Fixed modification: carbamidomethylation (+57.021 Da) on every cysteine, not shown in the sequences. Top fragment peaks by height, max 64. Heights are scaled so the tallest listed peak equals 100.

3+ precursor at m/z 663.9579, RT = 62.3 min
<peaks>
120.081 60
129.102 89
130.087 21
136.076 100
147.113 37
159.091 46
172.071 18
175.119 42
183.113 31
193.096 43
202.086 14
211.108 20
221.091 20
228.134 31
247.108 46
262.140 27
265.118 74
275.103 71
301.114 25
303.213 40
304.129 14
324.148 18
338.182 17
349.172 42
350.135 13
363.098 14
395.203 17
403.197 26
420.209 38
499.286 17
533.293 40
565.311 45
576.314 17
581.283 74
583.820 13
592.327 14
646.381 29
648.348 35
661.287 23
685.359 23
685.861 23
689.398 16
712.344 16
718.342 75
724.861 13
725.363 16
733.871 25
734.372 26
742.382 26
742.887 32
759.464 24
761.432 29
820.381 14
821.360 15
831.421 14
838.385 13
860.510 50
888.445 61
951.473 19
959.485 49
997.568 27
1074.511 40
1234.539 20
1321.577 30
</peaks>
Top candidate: EYGVGYSCDAGLHGWYR - 99%
Mods: only the fixed ones | Chemical formula: C89H120N24O27S | Theoretical neutral mass: 1988.8475 Da | Precursor mass error: +2.2 ppm | Cleavages seen: 11 of 16 | Measured neutral mass: 1988.852 Da | Cleavage: one end was not made by the enzyme | Stretches of unproven order: E1-G3, V4-Y6, G14-W15
Matched peaks: imm(Y) (136.076), imm(W) (159.091), y_1 (175.119), a_2 (265.118), b_2-H2O (275.103), y_2 (338.182), b_3 (350.135), int SCD (363.098), y_4 (581.283), y_11^2 (661.287), y_5 (718.342), y_6 (831.421), y_7 (888.445), y_8 (959.485), y_9 (1074.511), y_10 (1234.539), y_11 (1321.577)

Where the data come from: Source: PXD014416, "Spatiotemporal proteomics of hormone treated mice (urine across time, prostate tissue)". Organism of origin: Mus musculus. Experimental condition: material: urine; treatment: untreated (before hormone pellet); time: 0 weeks. Digested with trypsin. Measured on Q Exactive (HCD).